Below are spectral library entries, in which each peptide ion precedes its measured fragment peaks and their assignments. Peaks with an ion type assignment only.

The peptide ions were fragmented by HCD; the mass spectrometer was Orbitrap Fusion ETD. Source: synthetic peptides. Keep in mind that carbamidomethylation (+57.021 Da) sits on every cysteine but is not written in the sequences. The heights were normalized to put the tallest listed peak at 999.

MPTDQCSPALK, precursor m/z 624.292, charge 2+
104.0528	177	imm(M)
129.1021	118	y1-H2O
130.0863	72	y1-NH3
147.1127	157	y1
171.1119	47	PT-CO internal
181.0967	52	PT-H2O internal
199.1071	74	PT internal
201.1050	85	a2
229.1004	75	b2
260.1973	73	y2
314.1343	83	PTD internal
330.1498	70	b3
428.2861	193	y4
442.1933	35	PTDQ internal
445.1744	49	b4
515.3198	84	y5
549.7690	64	y10-H2O^2
550.2606	39	y10-NH3^2
558.7703	999	y10^2
675.3500	157	y6
786.3744	54	y7-NH3
803.4097	118	y7
820.2969	41	b7
918.4333	257	y8
988.3773	58	b9
1019.4815	431	y9
1116.5319	248	y10
Posterior probability: 0.99